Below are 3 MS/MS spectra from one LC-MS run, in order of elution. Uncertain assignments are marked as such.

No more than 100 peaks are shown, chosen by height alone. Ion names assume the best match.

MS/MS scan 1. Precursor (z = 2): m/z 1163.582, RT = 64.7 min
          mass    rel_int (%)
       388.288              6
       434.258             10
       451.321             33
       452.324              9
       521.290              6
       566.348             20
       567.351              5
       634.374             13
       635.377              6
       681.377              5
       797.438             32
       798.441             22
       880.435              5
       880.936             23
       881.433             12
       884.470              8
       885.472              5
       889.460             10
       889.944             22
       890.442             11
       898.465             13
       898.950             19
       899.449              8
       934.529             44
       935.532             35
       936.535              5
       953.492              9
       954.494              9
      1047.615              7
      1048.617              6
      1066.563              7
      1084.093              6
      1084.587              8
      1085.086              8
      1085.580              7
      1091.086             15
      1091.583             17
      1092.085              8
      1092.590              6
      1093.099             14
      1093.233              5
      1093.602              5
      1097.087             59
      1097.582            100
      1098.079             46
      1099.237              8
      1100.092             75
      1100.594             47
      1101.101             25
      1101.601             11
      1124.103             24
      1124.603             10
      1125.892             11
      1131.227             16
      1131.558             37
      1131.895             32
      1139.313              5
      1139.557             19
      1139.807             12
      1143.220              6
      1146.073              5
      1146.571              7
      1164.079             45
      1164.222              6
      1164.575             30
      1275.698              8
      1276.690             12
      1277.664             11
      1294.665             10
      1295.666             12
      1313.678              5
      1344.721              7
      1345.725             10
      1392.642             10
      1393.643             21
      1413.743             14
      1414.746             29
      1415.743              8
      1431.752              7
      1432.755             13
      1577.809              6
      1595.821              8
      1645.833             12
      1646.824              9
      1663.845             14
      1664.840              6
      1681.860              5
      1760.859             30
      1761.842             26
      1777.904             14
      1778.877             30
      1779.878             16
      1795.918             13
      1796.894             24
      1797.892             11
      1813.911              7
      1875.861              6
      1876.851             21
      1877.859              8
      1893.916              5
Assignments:
y1 451.321
y2 566.348
y3 681.377
y5 934.529
y6 1047.615
y8 1275.698
b1 434.258
b2 521.290
b3 634.374
b4 797.438
b5 884.470
b9 1392.642
b13 1875.861
y9-H3PO4 1344.721
y10-H3PO4 1431.752
b6-H3PO4 953.492
b9-H3PO4 1294.665
y1 isotope 452.324
y2 isotope 567.351
b3 isotope 635.377
b4 isotope 798.441
b5 isotope 885.472
y5 isotope 935.532
y5 2nd isotope 936.535
b6-H3PO4 isotope 954.494
y6 isotope 1048.617
b9-H3PO4 isotope 1295.666
y9-H3PO4 isotope 1345.725
y10-H3PO4 isotope 1432.755
What it could be:
1. [+304.2071]-ESLYSS[+79.9663]NNLPRDDK[+304.2071] - 0.98
Calculated mass: 2325.1499 Da
Protein: RAVE complex protein Rav1 C-terminal domain-containing protein (PF3D7_0804500, A0A143ZZV5)
Protein positions: 2061-2074
Measured neutral mass: 2325.149 Da

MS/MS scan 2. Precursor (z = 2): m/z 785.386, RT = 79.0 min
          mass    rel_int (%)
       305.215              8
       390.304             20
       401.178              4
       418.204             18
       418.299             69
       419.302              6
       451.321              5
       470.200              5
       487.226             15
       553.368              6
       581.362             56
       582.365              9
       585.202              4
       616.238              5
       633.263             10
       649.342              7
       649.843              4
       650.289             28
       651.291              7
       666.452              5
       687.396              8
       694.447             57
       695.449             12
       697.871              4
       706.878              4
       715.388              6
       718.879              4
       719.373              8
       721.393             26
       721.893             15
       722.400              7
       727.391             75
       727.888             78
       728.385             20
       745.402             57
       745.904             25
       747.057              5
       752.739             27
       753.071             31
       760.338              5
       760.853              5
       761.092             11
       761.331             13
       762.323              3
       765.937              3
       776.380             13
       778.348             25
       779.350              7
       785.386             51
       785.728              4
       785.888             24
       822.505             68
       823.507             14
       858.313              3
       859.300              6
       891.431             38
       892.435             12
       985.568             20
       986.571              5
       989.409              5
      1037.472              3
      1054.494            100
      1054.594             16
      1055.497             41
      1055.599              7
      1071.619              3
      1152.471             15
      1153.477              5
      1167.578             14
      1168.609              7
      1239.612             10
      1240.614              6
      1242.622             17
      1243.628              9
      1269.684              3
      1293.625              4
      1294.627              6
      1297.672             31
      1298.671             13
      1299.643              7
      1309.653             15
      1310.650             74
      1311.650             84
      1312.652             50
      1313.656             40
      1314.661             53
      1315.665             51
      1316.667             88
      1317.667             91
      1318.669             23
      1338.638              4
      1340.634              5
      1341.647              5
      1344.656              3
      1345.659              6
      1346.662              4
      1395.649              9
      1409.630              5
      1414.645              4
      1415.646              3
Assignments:
y3 418.204
y4 585.202
y7 989.409
y8 1152.471
b1 418.299
b2 581.362
b3 694.447
b4 822.505
b5 985.568
b8 1395.649
y3-NH3 401.178
y4-H3PO4 487.226
y5-H3PO4 650.289
y6-H3PO4 778.348
y6-H2O 858.313
y6-NH3 859.300
y7-H3PO4 891.431
y8-H3PO4 1054.494
b6-H3PO4 1054.594
b8-H3PO4 1297.672
a1 390.304
a2 553.368
a3 666.452
prec-H2O^2+ 776.380
prec^2+ 785.386
cleaved tag 305.215
b1 isotope 419.302
b2 isotope 582.365
y5-H3PO4 isotope 651.291
b3 isotope 695.449
y6-H3PO4 isotope 779.350
prec^2+ isotope 785.888
b4 isotope 823.507
y7-H3PO4 isotope 892.435
b5 isotope 986.571
y8-H3PO4 isotope 1055.497
b6-H3PO4 isotope 1055.599
y8 isotope 1153.477
b8-H3PO4 isotope 1298.671
What it could be:
1. [+304.2071]-LYIQYS[+79.9663]NER - 0.99
Calculated mass: 1568.7561 Da
Protein: Translation initiation factor eIF2B subunit delta (PF3D7_1013900, Q8IJQ6)
Protein positions: 752-760
Measured neutral mass: 1568.757 Da

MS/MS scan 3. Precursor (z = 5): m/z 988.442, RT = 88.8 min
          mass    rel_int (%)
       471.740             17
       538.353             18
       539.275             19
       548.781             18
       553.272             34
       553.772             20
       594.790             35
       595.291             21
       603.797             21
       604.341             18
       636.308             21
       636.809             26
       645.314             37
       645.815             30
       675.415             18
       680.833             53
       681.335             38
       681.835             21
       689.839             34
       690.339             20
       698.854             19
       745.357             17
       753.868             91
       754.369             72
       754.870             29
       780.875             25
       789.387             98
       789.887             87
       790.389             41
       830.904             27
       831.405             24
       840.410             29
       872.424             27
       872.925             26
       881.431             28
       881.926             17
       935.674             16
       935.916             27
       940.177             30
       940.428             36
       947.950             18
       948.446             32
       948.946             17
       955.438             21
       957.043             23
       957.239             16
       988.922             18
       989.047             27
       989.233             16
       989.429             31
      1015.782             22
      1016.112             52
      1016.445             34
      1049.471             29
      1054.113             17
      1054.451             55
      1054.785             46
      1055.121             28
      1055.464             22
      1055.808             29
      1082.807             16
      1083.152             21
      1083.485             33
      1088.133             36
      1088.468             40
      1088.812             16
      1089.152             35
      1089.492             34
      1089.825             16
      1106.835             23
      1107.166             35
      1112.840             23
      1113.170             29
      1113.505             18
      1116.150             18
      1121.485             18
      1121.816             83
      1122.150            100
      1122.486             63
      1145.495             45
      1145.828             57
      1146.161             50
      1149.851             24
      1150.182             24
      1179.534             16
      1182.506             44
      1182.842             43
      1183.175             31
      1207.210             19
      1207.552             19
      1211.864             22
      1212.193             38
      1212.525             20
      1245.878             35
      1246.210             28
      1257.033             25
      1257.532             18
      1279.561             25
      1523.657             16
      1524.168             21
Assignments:
y2 538.353
y3 675.415
y6^2+ 548.781
y23^3+ 1015.782
b3 604.341
b6^2+ 471.740
b7^2+ 553.272
b8^2+ 603.797
b10^2+ 689.839
b11^2+ 753.868
b12^2+ 789.387
b8-H2O^2+ 594.790
b9-H2O^2+ 645.314
b10-H2O^2+ 680.833
b11-NH3^2+ 745.357
b12-NH3^2+ 780.875
b13-H2O^2+ 830.904
b14-H2O^2+ 881.431
b7^2+ isotope 553.772
b8-H2O^2+ isotope 595.291
b9-H2O^2+ isotope 645.815
b10-H2O^2+ isotope 681.335
b10-H2O^2+ 2nd isotope 681.835
b10^2+ isotope 690.339
b11^2+ isotope 754.369
b11^2+ 2nd isotope 754.870
b12^2+ isotope 789.887
b12^2+ 2nd isotope 790.389
b13-H2O^2+ isotope 831.405
b14-H2O^2+ isotope 881.926
y23^3+ isotope 1016.112
y23^3+ 2nd isotope 1016.445
What it could be:
1. [+304.2071]-NANHSNYTTAQATTNGYEAIGENTFEHGTS[+79.9663]FENC[+57.0215]FHSK[+304.2071] - 0.20
2. [+304.2071]-NANHSNYTTAQATTNGY[+79.9663]EAIGENTFEHGTSFENC[+57.0215]FHSK[+304.2071] - 0.15
3. [+304.2071]-NANHSNYTTAQATTNGYEAIGENTFEHGT[+79.9663]SFENC[+57.0215]FHSK[+304.2071] - 0.10
4. [+304.2071]-NANHSNYTTAQAT[+79.9663]TNGYEAIGENTFEHGTSFENC[+57.0215]FHSK[+304.2071] - 0.10
Measured neutral mass: 4937.174 Da

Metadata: Source species: Plasmodium falciparum 3D7. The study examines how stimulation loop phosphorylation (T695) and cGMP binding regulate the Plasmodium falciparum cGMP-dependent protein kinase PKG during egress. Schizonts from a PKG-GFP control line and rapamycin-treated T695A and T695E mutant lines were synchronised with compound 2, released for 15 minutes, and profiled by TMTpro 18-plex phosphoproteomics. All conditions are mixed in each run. Sample details: strain: 3D7; material: schizonts; treatment: compound 2 for 2 h then washout for 15 min; extract: phosphopeptides (SMOAC TiO2 and Fe-NTA), high pH reversed-phase fraction; tmt mix: PKG-GFP control, pkg T695A and pkg T695E lines (rapamycin treated), 3 biological x 2 technical replicates; fraction: 4. Proteins were cut into peptides with trypsin. Mass spectrometer Orbitrap Eclipse, fragmentation CID.